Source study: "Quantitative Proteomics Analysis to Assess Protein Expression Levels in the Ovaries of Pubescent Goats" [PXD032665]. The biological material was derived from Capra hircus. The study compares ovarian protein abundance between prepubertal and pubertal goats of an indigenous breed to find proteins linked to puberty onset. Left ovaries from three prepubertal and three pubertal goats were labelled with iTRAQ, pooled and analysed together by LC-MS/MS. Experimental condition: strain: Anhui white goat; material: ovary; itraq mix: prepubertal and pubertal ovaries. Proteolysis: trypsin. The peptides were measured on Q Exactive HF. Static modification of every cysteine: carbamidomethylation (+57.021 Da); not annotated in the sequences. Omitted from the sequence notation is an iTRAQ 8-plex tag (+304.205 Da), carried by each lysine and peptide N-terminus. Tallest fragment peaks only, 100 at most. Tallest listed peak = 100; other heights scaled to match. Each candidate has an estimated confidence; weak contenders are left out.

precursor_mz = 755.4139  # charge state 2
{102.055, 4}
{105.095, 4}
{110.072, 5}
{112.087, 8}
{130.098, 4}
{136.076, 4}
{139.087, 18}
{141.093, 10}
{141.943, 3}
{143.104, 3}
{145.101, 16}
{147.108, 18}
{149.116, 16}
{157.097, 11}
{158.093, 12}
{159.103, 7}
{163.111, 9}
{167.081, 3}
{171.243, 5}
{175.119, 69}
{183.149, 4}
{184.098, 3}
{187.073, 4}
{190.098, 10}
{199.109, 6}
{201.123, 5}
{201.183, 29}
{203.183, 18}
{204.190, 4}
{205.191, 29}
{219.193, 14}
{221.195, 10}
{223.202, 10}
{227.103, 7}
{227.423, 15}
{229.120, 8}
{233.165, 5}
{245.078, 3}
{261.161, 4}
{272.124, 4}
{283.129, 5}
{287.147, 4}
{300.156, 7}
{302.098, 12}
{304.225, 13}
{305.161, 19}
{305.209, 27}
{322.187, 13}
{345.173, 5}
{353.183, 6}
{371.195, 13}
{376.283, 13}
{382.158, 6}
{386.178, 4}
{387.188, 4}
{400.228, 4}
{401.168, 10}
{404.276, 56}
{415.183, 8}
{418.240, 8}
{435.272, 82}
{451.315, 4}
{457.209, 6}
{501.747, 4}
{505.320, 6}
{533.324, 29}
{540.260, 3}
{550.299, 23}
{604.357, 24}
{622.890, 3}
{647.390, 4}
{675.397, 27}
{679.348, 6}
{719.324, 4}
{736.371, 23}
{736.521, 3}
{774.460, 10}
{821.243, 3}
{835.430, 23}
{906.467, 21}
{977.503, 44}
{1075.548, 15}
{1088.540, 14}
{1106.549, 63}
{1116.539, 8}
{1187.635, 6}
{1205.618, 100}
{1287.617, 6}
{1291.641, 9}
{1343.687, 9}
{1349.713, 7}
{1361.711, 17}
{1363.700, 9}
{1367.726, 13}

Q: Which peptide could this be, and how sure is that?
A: VEAAVGEDLFR - 99%

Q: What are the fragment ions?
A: immonium E 102.055, immonium R-NH3 112.087, int. VG 157.097, y1-NH3 158.093, y1 175.119, int. GE 187.073, int. DL-CO 201.123, int. DL 229.120, int. LF-CO 233.165, int. ED 245.078, int. LF 261.161, int. EAA 272.124, int. GED 302.098, y2-NH3 305.161, y2 322.187, int. EAAV 371.195, a1 376.283, int. VGED 401.168, b1 404.276, int. GEDL 415.183, y3-NH3 418.240, y3 435.272, b2 533.324, y4 550.299, b3 604.357, b4 675.397, b5 774.460, y7 835.430, y8 906.467, y9 977.503, b8 1075.548, y10-H2O 1088.540, y10 1106.549